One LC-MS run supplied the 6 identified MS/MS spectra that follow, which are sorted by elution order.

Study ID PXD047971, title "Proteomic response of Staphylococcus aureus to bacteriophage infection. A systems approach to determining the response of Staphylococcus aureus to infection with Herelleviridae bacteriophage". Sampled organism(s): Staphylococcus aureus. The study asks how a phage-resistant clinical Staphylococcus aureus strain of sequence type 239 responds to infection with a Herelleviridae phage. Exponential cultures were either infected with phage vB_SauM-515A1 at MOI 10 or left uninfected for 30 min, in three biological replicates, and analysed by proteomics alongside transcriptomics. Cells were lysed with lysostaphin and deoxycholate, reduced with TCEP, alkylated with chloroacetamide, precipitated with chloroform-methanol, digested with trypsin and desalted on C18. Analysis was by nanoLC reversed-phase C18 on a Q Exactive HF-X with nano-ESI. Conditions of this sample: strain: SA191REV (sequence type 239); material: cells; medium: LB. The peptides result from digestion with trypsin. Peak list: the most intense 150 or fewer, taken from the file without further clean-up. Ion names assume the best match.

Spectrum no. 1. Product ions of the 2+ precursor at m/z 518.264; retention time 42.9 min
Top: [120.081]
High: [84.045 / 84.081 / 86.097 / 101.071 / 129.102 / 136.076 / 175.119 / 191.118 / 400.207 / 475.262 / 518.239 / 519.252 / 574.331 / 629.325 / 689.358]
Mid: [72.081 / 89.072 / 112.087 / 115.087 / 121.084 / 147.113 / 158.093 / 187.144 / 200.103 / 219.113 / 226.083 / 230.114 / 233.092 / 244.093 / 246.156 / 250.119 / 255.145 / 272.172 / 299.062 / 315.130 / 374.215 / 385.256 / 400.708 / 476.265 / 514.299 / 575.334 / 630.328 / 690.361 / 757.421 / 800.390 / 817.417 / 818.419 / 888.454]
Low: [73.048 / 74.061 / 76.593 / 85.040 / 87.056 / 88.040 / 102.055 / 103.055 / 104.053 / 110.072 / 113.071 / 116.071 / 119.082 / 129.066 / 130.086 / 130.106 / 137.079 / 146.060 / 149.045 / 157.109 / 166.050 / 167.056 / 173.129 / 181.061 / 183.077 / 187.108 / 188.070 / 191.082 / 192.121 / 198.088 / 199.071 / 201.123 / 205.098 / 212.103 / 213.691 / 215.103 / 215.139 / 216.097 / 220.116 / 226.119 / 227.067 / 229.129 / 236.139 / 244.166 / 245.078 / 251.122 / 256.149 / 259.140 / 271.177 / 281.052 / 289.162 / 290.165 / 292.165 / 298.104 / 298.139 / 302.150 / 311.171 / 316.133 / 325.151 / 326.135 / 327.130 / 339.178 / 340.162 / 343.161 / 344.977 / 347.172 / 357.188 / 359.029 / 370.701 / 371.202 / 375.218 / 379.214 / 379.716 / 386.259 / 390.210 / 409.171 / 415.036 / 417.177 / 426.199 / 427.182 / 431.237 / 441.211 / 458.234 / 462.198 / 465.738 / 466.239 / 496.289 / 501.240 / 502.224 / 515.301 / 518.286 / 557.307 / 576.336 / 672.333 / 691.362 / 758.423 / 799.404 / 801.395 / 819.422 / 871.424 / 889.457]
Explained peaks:
  72.081 immonium V
  74.061 immonium T
  84.045 immonium Q-NH3
  88.040 immonium D
  101.071 immonium Q
  112.087 immonium R-NH3
  120.081 immonium F
  121.084 immonium F iso1
  157.109 y1-H2O+
  158.093 y1-NH3+
  173.129 int. VT-CO
  175.119 y1+
  187.108 int. DV-CO
  191.118 a2+
  192.121 a2+ iso1
  200.103 int. AQ
  201.123 int. VT
  212.103 int. TQ-H2O
  215.103 int. DV
  216.097 int. QD-CO
  219.113 b2+
  220.116 b2+ iso1
  229.129 y2-NH3+
  230.114 int. TQ
  244.093 int. QD
  246.156 y2+
  315.130 int. AQD
  316.133 int. AQD iso1
  343.161 int. QDV
  347.172 b3+
  357.188 y3-NH3+
  374.215 y3+
  375.218 y3+ iso1
  400.207 y7-H2O++
  400.708 y7-H2O++ iso1
  458.234 y4-NH3+
  462.198 b4+
  475.262 y4+
  476.265 y4+ iso1
  557.307 y5-NH3+
  574.331 y5+
  575.334 y5+ iso1
  576.336 y5+ iso2
  672.333 y6-NH3+
  689.358 y6+
  690.361 y6+ iso1
  691.362 y6+ iso2
  799.404 y7-H2O+
  800.390 y7-NH3+
  801.395 y7-NH3+ iso1
  817.417 y7+
  818.419 y7+ iso1
  819.422 y7+ iso2
  871.424 y8-NH3+
  888.454 y8+
  889.457 y8+ iso1
Putative peptide: FAQDVTQAR
Estimated probability: 99%
Alternative assignments: none close
Likely also present: NYKDELPR (2+), giving y2+ 272.172, y3+ 385.256, y4+ 514.299, y5+ 629.325, y6+ 757.421

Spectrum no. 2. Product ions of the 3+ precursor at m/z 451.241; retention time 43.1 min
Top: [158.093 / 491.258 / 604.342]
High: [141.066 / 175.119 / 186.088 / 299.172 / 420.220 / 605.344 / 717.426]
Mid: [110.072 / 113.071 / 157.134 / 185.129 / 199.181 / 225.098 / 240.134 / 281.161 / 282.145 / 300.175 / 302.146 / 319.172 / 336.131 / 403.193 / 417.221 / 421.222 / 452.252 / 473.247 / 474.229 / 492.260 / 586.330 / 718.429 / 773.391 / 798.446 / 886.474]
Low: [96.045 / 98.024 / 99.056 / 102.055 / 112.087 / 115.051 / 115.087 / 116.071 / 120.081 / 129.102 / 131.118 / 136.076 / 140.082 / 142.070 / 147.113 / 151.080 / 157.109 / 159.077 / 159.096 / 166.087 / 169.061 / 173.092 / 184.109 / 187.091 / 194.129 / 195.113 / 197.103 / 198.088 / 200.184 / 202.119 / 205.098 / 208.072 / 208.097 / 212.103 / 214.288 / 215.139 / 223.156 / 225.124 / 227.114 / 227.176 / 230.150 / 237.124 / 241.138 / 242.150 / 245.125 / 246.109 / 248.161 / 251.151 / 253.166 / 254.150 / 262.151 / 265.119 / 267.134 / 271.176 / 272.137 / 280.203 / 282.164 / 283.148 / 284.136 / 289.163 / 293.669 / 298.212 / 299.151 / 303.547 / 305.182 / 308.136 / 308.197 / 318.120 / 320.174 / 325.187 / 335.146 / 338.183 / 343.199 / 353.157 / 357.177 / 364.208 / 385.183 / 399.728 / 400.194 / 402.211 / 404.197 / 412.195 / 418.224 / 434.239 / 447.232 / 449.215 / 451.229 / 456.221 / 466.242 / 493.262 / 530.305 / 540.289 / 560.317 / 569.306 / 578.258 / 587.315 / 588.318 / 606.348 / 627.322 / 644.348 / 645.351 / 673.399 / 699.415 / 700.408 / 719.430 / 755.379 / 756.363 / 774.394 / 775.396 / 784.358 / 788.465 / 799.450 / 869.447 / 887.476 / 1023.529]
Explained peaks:
  102.055 immonium E
  110.072 immonium H
  112.087 immonium R-NH3
  157.109 y1-H2O+
  158.093 y1-NH3+
  159.096 y1-NH3+ iso1
  175.119 y1+
  225.124 b2-NH3+
  242.150 b2+
  272.137 y2-NH3+
  281.161 b5-H2O++
  289.163 y2+
  320.174 int. SHI-H2O
  335.146 int. QSH-H2O
  338.183 int. SHI
  353.157 int. QSH
  357.177 int. IEN
  400.194 y3-NH3+
  403.193 b7-NH3++
  417.221 y3+
  418.224 y3+ iso1
  449.215 b4-NH3+
  466.242 b4+
  530.305 y4+
  627.322 y5-NH3+
  644.348 y5+
  645.351 y5+ iso1
  755.379 y6-H2O+
  756.363 y6-NH3+
  773.391 y6+
  774.394 y6+ iso1
  775.396 y6+ iso2
  869.447 y7-NH3+
  886.474 y7+
  887.476 y7+ iso1
  1023.529 y8+
Putative peptide: LQSHIENLQNR
Estimated probability: 99%
Alternative assignments: none close

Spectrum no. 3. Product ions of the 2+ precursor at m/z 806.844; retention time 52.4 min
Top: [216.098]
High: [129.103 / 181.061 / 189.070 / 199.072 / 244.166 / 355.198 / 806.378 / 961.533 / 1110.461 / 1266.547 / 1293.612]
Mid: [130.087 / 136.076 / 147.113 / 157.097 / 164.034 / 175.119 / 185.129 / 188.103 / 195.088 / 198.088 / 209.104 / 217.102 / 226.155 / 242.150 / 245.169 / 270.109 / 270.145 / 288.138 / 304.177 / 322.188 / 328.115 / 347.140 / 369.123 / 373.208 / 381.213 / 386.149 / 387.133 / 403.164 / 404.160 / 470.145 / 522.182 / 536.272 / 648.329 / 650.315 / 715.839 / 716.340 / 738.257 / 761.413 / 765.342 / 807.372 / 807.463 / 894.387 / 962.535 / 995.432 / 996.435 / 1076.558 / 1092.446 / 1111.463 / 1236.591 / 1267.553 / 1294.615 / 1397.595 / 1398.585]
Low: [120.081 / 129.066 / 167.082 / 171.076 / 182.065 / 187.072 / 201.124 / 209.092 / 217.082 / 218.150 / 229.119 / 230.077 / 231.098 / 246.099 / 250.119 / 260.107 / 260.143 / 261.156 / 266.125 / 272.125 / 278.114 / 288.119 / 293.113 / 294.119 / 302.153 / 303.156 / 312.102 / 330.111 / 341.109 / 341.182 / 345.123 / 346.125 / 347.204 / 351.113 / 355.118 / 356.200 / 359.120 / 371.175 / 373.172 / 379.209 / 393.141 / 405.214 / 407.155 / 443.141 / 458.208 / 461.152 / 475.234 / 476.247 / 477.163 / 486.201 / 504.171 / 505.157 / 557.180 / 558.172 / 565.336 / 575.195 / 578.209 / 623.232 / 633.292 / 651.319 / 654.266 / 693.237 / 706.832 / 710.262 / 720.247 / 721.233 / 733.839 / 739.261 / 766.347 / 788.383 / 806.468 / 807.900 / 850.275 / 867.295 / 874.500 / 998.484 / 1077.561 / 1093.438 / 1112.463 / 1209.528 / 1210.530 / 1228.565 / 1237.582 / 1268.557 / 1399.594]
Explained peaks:
  129.103 y1-H2O+
  130.087 y1-NH3+
  136.076 immonium Y
  147.113 y1+
  157.097 int. GV
  188.103 a2+
  189.070 int. MG
  198.088 b2-H2O+
  199.072 b2-NH3+
  216.098 b2+
  217.082 int. DT
  217.102 b2+ iso1
  226.155 y2-H2O+
  230.077 int. DN
  231.098 int. TE
  244.166 y2+
  245.169 y2+ iso1
  250.119 int. NY-CO
  260.107 int. QM
  272.125 int. GVD
  278.114 int. NY
  288.138 int. MGV
  293.113 int. YE
  328.115 int. DTE-H2O
  330.111 b3-NH3+
  341.109 int. EDN-H2O
  346.125 int. DTE
  347.140 b3+
  355.198 y3-H2O+
  356.200 y3-H2O+ iso1
  359.120 int. EDN
  373.172 int. GVDT
  373.208 y3+
  386.149 b4-H2O+
  387.133 b4-NH3+
  393.141 int. DNY
  403.164 int. MGVD
  404.160 b4+
  407.155 int. NYE
  461.152 int. DTED
  486.201 b5-NH3+
  522.182 int. EDNY
  536.272 y4+
  633.292 y5-NH3+
  650.315 y5+
  651.319 y5+ iso1
  765.342 y6+
  766.347 y6+ iso1
  894.387 y7+
  995.432 y8+
  996.435 y8+ iso1
  1092.446 y9-H2O+
  1110.461 y9+
  1111.463 y9+ iso1
  1112.463 y9+ iso2
  1209.528 y10+
  1210.530 y10+ iso1
  1266.547 y11+
  1267.553 y11+ iso1
  1268.557 y11+ iso2
  1397.595 y12+
Putative peptide: SQMGVDTEDNYEPK
Estimated probability: 99%
Alternative assignments: none close

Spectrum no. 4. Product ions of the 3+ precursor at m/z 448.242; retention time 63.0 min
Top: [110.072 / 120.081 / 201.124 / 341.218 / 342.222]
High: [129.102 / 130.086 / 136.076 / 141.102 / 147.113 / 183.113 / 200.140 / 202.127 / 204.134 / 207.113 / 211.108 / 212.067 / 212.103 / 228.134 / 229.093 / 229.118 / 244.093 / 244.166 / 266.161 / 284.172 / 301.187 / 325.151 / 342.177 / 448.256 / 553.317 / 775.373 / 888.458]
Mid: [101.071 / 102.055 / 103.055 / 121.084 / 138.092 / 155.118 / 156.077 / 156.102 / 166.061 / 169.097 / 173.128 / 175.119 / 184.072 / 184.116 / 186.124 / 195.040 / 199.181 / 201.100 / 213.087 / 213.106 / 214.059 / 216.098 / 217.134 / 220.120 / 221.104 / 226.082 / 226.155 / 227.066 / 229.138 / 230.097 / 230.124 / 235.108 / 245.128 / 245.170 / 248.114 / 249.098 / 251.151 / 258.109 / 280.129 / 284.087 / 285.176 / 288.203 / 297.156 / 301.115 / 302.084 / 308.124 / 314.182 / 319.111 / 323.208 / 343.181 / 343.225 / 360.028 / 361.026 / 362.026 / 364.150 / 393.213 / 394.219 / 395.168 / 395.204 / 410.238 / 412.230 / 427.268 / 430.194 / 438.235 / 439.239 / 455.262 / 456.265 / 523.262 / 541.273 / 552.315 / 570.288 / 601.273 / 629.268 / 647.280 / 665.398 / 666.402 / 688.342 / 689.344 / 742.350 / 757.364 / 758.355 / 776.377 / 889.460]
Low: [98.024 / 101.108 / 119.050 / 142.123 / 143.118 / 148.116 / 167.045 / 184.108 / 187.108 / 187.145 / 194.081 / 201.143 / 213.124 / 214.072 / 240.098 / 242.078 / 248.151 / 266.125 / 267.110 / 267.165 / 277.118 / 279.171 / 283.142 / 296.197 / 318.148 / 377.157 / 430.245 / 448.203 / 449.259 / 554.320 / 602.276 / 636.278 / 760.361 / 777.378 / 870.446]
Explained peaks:
  101.071 immonium Q
  101.108 immonium K
  102.055 immonium E
  110.072 immonium H
  120.081 immonium F
  121.084 immonium F iso1
  129.102 y1-H2O+
  130.086 y1-NH3+
  147.113 y1+
  148.116 y1+ iso1
  200.140 a2+
  201.143 a2+ iso1
  211.108 b2-NH3+
  228.134 b2+
  229.138 b2+ iso1
  266.161 y2-H2O+
  267.165 y2-H2O+ iso1
  284.172 y2+
  285.176 y2+ iso1
  314.182 a3+
  325.151 b3-NH3+
  341.218 int. NII
  342.177 b3+
  343.181 b3+ iso1
  364.150 int. SFE
  377.157 int. EQH-H2O
  394.219 y3-H2O+
  395.168 int. EQH
  395.204 y3-NH3+
  412.230 y3+
  427.268 a4+
  438.235 b4-NH3+
  455.262 b4+
  523.262 y4-H2O+
  541.273 y4+
  688.342 y5+
  689.344 y5+ iso1
  757.364 y6-H2O+
  775.373 y6+
  776.377 y6+ iso1
  777.378 y6+ iso2
  870.446 y7-H2O+
  888.458 y7+
  889.460 y7+ iso1
Putative peptide: LNNIISFEQHK
Estimated probability: 99%
Alternative assignments: none close

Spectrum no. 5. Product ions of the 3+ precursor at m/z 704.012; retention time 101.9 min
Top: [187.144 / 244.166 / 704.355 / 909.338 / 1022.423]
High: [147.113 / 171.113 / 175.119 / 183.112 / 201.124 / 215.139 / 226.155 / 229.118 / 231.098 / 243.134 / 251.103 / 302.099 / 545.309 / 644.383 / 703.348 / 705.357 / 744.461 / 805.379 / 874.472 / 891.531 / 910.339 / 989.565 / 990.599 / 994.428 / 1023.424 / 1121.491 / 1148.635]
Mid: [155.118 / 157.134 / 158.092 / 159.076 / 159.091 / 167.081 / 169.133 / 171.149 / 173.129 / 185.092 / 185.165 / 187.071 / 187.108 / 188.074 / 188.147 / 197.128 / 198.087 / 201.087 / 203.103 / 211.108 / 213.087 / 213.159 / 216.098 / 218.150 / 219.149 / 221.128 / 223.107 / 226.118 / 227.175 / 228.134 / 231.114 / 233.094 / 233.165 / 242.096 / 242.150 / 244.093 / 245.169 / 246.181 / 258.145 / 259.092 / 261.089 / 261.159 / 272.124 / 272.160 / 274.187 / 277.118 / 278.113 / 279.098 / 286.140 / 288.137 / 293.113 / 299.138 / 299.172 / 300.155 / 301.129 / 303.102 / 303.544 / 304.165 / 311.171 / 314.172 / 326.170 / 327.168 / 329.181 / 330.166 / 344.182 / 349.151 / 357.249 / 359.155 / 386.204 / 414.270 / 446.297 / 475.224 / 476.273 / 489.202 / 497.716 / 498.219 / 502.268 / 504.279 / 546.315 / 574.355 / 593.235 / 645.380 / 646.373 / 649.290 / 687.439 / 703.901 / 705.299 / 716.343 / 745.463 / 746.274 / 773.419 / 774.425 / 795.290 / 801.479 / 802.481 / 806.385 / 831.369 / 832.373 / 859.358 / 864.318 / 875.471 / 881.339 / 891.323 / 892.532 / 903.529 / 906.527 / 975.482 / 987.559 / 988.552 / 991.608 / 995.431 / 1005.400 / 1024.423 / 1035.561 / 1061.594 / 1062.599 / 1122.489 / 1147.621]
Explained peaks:
  147.113 y1+
  187.144 a2+
  188.147 a2+ iso1
  197.128 b2-H2O+
  215.139 b2+
  226.155 y2-H2O+
  244.166 y2+
  245.169 y2+ iso1
  272.124 int. GVD
  288.137 int. VMG
  326.170 b3-H2O+
  330.166 int. TEV
  344.182 b3+
  357.249 y3+
  359.155 int. SGVD
  414.270 y4+
  545.309 y5+
  546.315 y5+ iso1
  644.383 y6+
  645.380 y6+ iso1
  716.343 b7+
  773.419 y7+
  774.425 y7+ iso1
  831.369 b8+
  832.373 b8+ iso1
  874.472 y8+
  875.471 y8+ iso1
  987.559 y9+
  994.428 b9+
  995.431 b9+ iso1
Putative peptide: TLEESGVDYELTEVMGLPK
Estimated probability: 99%
Alternative assignments: none close

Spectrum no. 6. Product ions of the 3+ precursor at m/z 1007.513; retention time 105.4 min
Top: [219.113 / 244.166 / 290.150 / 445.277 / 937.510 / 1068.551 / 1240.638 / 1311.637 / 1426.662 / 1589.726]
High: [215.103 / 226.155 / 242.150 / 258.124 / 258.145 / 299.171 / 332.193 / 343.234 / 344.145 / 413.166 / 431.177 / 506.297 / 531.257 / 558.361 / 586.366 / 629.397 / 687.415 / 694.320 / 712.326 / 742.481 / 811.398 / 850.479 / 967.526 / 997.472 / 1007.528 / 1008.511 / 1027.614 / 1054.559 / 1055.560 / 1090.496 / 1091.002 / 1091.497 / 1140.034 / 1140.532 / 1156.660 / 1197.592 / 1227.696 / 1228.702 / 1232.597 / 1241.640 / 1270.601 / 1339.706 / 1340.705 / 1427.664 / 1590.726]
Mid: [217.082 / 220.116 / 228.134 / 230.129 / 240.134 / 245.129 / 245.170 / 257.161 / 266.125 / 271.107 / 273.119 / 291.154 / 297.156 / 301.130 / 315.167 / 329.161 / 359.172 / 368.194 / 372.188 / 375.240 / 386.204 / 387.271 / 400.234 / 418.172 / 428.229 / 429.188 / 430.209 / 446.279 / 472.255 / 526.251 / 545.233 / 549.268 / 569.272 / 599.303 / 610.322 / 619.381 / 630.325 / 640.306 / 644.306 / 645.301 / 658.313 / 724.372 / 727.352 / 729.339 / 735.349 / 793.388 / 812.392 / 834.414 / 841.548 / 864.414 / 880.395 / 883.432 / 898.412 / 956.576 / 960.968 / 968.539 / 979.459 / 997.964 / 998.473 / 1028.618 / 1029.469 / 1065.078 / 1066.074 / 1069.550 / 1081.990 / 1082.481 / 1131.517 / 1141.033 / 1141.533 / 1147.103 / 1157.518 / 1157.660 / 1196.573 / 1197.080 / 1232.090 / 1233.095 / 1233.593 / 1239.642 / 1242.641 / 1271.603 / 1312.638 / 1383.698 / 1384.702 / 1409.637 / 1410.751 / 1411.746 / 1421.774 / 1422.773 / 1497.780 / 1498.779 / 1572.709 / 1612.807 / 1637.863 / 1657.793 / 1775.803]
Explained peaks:
  215.103 b2+
  257.161 y2-H2O+
  258.145 y2-NH3+
  266.125 int. GHA
  299.171 int. INA
  315.167 y3-NH3+
  332.193 y3+
  344.145 b3+
  386.204 int. SINA
  413.166 b4-H2O+
  429.188 int. YHQ
  431.177 b4+
  445.277 y4+
  446.279 y4+ iso1
  526.251 b5-H2O+
  558.361 y5+
  629.397 y6+
  727.352 b13-NH3++
  729.339 b7+
  742.481 y7+
  841.548 y8+
  956.576 y9+
  997.472 b18++
  1027.614 y10+
  1028.618 y10+ iso1
  1029.469 b9+
  1065.078 y20++
  1081.990 b20-NH3++
  1090.496 b20++
  1091.002 b20++ iso1
  1091.497 b20++ iso2
  1131.517 b21-NH3++
  1140.034 b21++
  1140.532 b21++ iso1
  1141.033 b21++ iso2
  1141.533 b21++ iso3
  1156.660 y11+
  1157.518 b10+
  1157.660 y11+ iso1
  1196.573 b22++
  1197.080 b22++ iso1
  1227.696 y12+
  1228.702 y12+ iso1
  1232.090 b23++
  1232.597 b23++ iso1
  1233.095 b23++ iso2
  1233.593 b23++ iso3
  1270.601 b11+
  1271.603 b11+ iso1
  1383.698 b12+
  1384.702 b12+ iso1
  1421.774 y14+
  1422.773 y14+ iso1
  1637.863 y16+
Putative peptide: DVESINAYHQLLSEGHAEADVLAILGQK
Estimated probability: 99%
Alternative assignments: none close
Likely also present: FAALNSAVWSGGSFIYVPK (2+), giving b2+ 219.113, y2+ 244.166, b3+ 290.150, y3+ 343.234, y4+ 506.297, y5+ 619.381, y9+ 967.526, y10+ 1054.559, y11+ 1240.638, y12+ 1339.706, y13+ 1410.751, y14+ 1497.780